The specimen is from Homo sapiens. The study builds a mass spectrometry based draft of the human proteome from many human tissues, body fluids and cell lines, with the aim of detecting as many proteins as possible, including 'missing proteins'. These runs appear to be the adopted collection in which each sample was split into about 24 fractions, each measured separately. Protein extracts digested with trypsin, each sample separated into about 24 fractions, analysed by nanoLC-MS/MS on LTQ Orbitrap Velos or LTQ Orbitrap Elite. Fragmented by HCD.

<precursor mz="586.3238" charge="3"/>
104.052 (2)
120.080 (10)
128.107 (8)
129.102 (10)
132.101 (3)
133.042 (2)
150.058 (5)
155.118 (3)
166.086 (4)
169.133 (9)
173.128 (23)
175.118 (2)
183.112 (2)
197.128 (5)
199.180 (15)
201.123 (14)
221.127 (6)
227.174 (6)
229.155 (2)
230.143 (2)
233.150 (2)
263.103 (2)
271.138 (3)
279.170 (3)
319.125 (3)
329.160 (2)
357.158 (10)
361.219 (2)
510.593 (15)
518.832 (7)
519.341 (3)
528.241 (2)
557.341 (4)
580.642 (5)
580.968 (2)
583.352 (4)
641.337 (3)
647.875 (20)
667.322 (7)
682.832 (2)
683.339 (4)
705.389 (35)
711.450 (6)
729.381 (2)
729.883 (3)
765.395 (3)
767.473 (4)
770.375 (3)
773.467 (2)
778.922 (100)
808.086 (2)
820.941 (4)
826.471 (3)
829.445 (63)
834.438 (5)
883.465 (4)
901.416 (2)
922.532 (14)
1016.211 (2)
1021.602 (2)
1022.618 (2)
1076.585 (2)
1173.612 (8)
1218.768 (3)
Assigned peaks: 778.92 = y13^2 | 829.45 = y14^2 | 705.39 = y12^2 | 173.13 = a2 | 647.88 = y11^2 | 201.12 = b2 | 120.08 = immonium F | 169.13 = int PV-28 | 518.83 = y9^2 | 197.13 = int PV | 580.64 = parent-17^3 | 767.47 = y7 | 557.34 = y5 | 583.35 = y10^2 | 279.17 = y5^2 | 175.12 = y1 | 263.10 = int FD | 183.11 = b2-18 | 361.22 = y3
Candidate: VTFDEELRPLPVSVR [99%]
Calculated monoisotopic mass: 1755.9519 Da | Error: -1.3 ppm | Bond coverage: 10 of 14 | Protein match: 26S proteasome non-ATPase regulatory subunit 2 (PSMD2, Q13200) | Residues the ladder does not order: L7-R8, P9-L10, P11-V12, S13-V14